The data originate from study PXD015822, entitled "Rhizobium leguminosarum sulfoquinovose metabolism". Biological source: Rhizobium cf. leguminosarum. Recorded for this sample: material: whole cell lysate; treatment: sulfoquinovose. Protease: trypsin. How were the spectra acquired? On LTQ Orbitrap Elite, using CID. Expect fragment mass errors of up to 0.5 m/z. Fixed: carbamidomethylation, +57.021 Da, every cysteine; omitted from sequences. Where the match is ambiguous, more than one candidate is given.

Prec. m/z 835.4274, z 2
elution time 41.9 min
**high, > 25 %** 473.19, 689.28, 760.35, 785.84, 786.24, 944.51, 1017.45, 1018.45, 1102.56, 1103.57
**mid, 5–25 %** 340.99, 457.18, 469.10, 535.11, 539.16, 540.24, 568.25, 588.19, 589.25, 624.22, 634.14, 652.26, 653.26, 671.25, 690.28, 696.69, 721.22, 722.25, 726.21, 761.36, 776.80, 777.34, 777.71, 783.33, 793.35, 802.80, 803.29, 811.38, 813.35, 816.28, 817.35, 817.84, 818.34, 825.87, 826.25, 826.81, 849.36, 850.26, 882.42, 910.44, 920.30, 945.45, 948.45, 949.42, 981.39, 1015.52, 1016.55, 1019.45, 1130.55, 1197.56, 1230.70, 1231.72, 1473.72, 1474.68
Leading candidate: VPDQQSALAATDQAVR
Confidence in the match: 0.99
Formula: C69H116N22O26
Precursor mass error: -1.7 ppm
Cleavages seen: 10 of 15
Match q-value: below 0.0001
Fragment annotation:
ion	m/z
y(4)+	473.19
a(5)+	540.24
b(5)+	568.25
y(5)+	588.19
y(5)+ M+1	589.25
y(6)+	689.28
y(6)+ M+1	690.28
b(7)+	726.21
y(7)+	760.35
y(7)+ M+1	761.36
y(15)++	785.84
a(8)+	811.38
y(8)-H2O+	813.35
precursor-H2O++	826.25
a(9)+	882.42
b(9)+	910.44
y(9)+	944.51
y(9)+ M+1	945.45
b(10)+	981.39
y(10)+	1015.52
y(10)+ M+1	1016.55
y(11)+	1102.56
y(11)+ M+1	1103.57
b(12)+	1197.56
y(12)+	1230.70
y(12)+ M+1	1231.72
y(14)+	1473.72
y(14)+ M+1	1474.68